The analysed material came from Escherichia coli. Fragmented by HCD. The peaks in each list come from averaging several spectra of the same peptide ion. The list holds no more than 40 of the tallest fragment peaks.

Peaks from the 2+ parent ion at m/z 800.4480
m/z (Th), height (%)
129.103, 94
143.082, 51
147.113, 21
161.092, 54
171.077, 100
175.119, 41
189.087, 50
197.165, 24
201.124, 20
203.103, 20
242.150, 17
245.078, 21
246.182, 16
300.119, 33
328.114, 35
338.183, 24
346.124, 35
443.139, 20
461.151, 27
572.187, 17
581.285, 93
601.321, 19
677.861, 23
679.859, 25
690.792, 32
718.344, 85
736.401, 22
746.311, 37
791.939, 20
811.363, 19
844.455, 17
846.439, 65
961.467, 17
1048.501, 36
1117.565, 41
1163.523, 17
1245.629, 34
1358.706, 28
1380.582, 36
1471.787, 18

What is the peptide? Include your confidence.
KLLQC(cam)LSRPEEVK, near certain, 99%

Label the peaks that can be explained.
y1-H2O at 129.103 | y1 at 147.113 | y2 at 246.182 | y5 at 601.321 | b11++ at 677.861 | y11++ at 679.859 | y12++ at 736.401 | parent-NH3++ at 791.939 | y7 at 844.455 | y9 at 1117.565 | y10 at 1245.629 | y11 at 1358.706 | y12 at 1471.787

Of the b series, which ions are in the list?
b11.

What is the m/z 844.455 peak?
The identity of the m/z 844.455 peak is y7: the last 7 residues (SRPEEVK), charge 1+.

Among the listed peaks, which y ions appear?
y1, y2, y5, y7, y9, y10, y11 and y12.